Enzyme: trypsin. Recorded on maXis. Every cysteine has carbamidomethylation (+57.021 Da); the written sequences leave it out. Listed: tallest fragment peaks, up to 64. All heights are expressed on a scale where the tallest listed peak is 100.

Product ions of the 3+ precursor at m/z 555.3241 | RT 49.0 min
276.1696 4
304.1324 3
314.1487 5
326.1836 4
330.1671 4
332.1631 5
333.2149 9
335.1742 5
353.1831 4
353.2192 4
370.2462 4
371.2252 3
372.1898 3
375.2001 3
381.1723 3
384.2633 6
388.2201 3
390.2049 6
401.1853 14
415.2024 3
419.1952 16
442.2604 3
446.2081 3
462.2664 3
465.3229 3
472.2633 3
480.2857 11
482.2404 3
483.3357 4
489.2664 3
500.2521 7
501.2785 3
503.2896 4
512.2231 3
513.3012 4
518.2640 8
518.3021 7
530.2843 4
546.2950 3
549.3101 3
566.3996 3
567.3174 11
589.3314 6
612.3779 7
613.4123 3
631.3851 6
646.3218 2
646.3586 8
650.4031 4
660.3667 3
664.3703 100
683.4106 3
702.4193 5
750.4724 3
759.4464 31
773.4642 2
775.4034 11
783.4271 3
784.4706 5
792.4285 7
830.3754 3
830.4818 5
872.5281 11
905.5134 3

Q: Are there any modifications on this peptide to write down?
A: Nope.

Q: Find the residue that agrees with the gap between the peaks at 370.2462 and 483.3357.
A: The match is leucine or isoleucine (L/I): gap 113.0895, residue mass 113.0841.

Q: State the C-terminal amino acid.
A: K (lysine).

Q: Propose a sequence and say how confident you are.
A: {"VAAKLEFLQPSFSVK": "99%"}

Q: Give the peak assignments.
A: 333.2149 y3 +SVK, 480.2857 y4 +F, 567.3174 y5 +S, 664.3703 y6 +P, 792.4285 y7 +Q, 905.5134 y8 +L, 370.2462 b4, 483.3357 b5 +L, 612.3779 b6 +E, 759.4464 b7 +F, 872.5281 b8 +L, 646.3586 y6-H2O, 775.4034 y7-NH3, 353.2192 b4-NH3, 465.3229 b5-H2O, 371.2252 b7-H2O(2+), 332.1631 internal-PSF, 384.2633 internal-AAKL, 390.2049 internal-LEF, 419.1952 internal-PSFS, 503.2896 internal-LEFL, 518.2640 internal-EFLQ, 518.3021 internal-KLEF

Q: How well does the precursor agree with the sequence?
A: We calculate m/z 555.3188, so the error is +9.6 ppm.